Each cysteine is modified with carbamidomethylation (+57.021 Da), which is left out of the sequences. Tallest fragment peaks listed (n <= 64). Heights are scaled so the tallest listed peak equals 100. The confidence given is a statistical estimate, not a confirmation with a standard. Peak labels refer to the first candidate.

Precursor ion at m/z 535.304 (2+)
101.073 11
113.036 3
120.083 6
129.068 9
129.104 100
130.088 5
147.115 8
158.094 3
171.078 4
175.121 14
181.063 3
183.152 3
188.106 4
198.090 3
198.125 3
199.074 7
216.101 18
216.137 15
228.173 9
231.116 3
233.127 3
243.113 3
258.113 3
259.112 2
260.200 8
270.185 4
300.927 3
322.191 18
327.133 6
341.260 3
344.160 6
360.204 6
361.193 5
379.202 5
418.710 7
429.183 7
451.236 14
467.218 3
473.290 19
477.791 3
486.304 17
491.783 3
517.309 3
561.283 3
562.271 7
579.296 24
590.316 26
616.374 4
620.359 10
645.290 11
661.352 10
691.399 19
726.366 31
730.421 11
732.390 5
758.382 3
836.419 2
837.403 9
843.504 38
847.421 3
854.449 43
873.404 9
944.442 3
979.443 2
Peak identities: imm. F 120.083, y(1)-17 158.094, y(1) 175.121, b(2)-18 198.125, b(2) 216.137, y(4) 360.204, b(3)-18 361.193, b(3) 379.202, y(5) 473.290, y(9)^2+ 491.783, b(5)-18 579.296, y(6) 620.359, y(7) 691.399
Top hit: SKYAFLGAGR (0.90)
Modifications: none | From protein: Choloylglycine hydrolase family protein (RAK27_17955, A0AAW9K8N1) | Residues: 51-60 | Precursor neutral mass: 1068.593 Da | Order not shown by the fragments: G7-G9
Probably mixed in: VKLNVQELK/2 at m/z 535.84, with y(1) 147.115, b(2) 228.173, y(2) 260.200, b(3) 341.260, y(5) 616.374, y(6) 730.421, y(7) 843.504

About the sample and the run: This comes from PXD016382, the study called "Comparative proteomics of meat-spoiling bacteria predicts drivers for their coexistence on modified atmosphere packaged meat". Sample conditions: material: bacterial cells; medium: meat simulation medium; time: exponential growth phase. The proteins were cleaved with trypsin. These are HCD spectra acquired on Q Exactive HF-X.